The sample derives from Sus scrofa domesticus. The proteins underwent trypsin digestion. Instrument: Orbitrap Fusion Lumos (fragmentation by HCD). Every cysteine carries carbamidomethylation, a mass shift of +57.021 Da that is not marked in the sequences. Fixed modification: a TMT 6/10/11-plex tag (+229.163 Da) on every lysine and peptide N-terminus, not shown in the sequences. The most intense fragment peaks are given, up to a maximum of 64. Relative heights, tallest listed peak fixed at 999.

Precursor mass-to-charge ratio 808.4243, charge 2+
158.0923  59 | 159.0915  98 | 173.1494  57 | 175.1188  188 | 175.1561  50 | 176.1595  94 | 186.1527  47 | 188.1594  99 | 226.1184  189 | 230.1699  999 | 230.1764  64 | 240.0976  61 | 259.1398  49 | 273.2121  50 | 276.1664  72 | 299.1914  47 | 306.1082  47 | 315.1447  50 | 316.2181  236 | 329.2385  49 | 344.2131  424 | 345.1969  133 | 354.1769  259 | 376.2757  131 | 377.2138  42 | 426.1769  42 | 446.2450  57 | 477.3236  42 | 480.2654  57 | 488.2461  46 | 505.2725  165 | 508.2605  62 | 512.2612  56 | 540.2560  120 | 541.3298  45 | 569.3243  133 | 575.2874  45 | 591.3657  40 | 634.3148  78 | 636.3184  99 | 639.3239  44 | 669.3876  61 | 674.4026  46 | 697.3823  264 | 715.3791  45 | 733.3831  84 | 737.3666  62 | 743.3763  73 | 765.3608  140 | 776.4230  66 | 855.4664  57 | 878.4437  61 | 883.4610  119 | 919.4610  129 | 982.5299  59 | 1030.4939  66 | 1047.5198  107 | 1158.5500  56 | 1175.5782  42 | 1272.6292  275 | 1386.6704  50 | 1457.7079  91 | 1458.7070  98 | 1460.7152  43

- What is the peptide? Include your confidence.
  NPQQWVEQTTR
Match probability: 0.99

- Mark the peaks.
  158.0923 -> y1-17, 159.0915 -> immonium W, 175.1188 -> y1, 226.1184 -> int. PQ, 230.1699 -> whole tag, 259.1398 -> y2-17, 276.1664 -> y2, 315.1447 -> int. QW, 316.2181 -> a1, 344.2131 -> b1, 354.1769 -> int. PQQ, 377.2138 -> y3, 488.2461 -> y4-17, 505.2725 -> y4, 540.2560 -> int. PQQW, 541.3298 -> a3, 569.3243 -> b3, 634.3148 -> y5, 639.3239 -> int. PQQWV, 669.3876 -> a4, 697.3823 -> b4, 715.3791 -> y6-18, 733.3831 -> y6, 855.4664 -> a5, 883.4610 -> b5, 919.4610 -> y7, 982.5299 -> b6, 1030.4939 -> y8-17, 1047.5198 -> y8, 1158.5500 -> y9-17, 1175.5782 -> y9, 1272.6292 -> y10

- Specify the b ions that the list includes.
  b1, b3, b4, b5 and b6.

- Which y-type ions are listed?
  y1, y2, y3, y4, y5, y6, y7, y8, y9 and y10.

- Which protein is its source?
  Torsin-1A-interacting protein 1 (TOR1AIP1, A0A0B8RS71), residues 293 to 303.